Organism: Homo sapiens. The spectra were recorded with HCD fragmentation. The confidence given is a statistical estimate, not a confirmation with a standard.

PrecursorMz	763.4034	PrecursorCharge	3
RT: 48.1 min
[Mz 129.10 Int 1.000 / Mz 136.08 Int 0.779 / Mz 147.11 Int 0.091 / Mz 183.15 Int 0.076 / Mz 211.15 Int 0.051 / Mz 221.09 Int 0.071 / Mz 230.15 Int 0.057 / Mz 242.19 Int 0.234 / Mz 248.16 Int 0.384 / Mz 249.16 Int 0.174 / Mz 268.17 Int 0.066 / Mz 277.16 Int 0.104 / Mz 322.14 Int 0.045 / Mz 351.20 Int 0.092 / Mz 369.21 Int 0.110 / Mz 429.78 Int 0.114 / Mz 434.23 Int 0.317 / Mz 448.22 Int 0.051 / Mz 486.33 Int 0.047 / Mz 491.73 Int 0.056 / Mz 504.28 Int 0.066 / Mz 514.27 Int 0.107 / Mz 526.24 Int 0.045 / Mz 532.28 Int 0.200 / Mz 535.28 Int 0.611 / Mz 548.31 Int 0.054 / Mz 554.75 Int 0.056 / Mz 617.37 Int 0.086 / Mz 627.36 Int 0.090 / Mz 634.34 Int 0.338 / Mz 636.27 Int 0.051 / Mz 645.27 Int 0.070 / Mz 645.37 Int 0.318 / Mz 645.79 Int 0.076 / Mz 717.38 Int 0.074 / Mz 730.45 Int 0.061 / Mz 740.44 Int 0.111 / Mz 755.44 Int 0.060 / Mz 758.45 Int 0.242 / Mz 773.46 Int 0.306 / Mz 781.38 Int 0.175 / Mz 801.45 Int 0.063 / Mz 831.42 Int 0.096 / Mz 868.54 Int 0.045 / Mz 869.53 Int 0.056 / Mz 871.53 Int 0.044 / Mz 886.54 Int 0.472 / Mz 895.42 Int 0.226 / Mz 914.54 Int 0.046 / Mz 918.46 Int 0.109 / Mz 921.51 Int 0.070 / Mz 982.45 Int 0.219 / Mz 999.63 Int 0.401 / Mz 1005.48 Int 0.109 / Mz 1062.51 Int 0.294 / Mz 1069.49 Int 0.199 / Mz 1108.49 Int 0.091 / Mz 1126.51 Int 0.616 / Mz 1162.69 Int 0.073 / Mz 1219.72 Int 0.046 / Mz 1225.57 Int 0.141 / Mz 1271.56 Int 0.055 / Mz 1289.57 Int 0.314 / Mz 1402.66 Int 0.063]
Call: LKPLGTYILYGSSNM(+15.99)VTGETK
Reliability: 99%
Other contenders: none
Modifications: oxidation on M15; Molecular formula: C102H166N24O33S; Bonds covered: 14 of 20; Protein: Synaptic vesicle membrane protein VAT-1 homolog-like (VAT1L, Q9HCJ6); Location: 266-286; Taxon: Homo sapiens; Precursor neutral mass: 2287.188 Da; Order taken from the database: L1-K2, P3-Y7, G18-E19
What each peak is:
[Mz 129.10 Int 1.000 = y1-H2O / Mz 136.08 Int 0.779 = imm(Y) / Mz 147.11 Int 0.091 = y1 / Mz 183.15 Int 0.076 = int PL-CO / Mz 211.15 Int 0.051 = int PL / Mz 221.09 Int 0.071 = int YG / Mz 230.15 Int 0.057 = y2-H2O / Mz 242.19 Int 0.234 = b2 / Mz 248.16 Int 0.384 = y2 / Mz 249.16 Int 0.174 = int YI-CO / Mz 268.17 Int 0.066 = int PLG / Mz 277.16 Int 0.104 = int YI / Mz 322.14 Int 0.045 = int GTY / Mz 351.20 Int 0.092 = n/a / Mz 369.21 Int 0.110 = int PLGT / Mz 429.78 Int 0.114 = n/a / Mz 434.23 Int 0.317 = y4 / Mz 448.22 Int 0.051 = y8 2+ / Mz 486.33 Int 0.047 = n/a / Mz 491.73 Int 0.056 = y9 2+ / Mz 504.28 Int 0.066 = n/a / Mz 514.27 Int 0.107 = n/a / Mz 526.24 Int 0.045 = y10-H2O 2+ / Mz 532.28 Int 0.200 = int PLGTY / Mz 535.28 Int 0.611 = y5 / Mz 548.31 Int 0.054 = n/a / Mz 554.75 Int 0.056 = y11-H2O 2+ / Mz 617.37 Int 0.086 = n/a / Mz 627.36 Int 0.090 = n/a / Mz 634.34 Int 0.338 = y6 / Mz 636.27 Int 0.051 = n/a / Mz 645.27 Int 0.070 = n/a / Mz 645.37 Int 0.318 = n/a / Mz 645.79 Int 0.076 = n/a / Mz 717.38 Int 0.074 = y7-CH4SO / Mz 730.45 Int 0.061 = n/a / Mz 740.44 Int 0.111 = n/a / Mz 755.44 Int 0.060 = b7-H2O / Mz 758.45 Int 0.242 = n/a / Mz 773.46 Int 0.306 = b7 / Mz 781.38 Int 0.175 = y7 / Mz 801.45 Int 0.063 = n/a / Mz 831.42 Int 0.096 = y8-CH4SO / Mz 868.54 Int 0.045 = b8-H2O / Mz 869.53 Int 0.056 = n/a / Mz 871.53 Int 0.044 = n/a / Mz 886.54 Int 0.472 = b8 / Mz 895.42 Int 0.226 = y8 / Mz 914.54 Int 0.046 = n/a / Mz 918.46 Int 0.109 = y9-CH4SO / Mz 921.51 Int 0.070 = n/a / Mz 982.45 Int 0.219 = y9 / Mz 999.63 Int 0.401 = b9 / Mz 1005.48 Int 0.109 = y10-CH4SO / Mz 1062.51 Int 0.294 = y11-CH4SO / Mz 1069.49 Int 0.199 = y10 / Mz 1108.49 Int 0.091 = y11-H2O / Mz 1126.51 Int 0.616 = y11 / Mz 1162.69 Int 0.073 = b10 / Mz 1219.72 Int 0.046 = b11 / Mz 1225.57 Int 0.141 = y12-CH4SO / Mz 1271.56 Int 0.055 = y12-H2O / Mz 1289.57 Int 0.314 = y12 / Mz 1402.66 Int 0.063 = y13]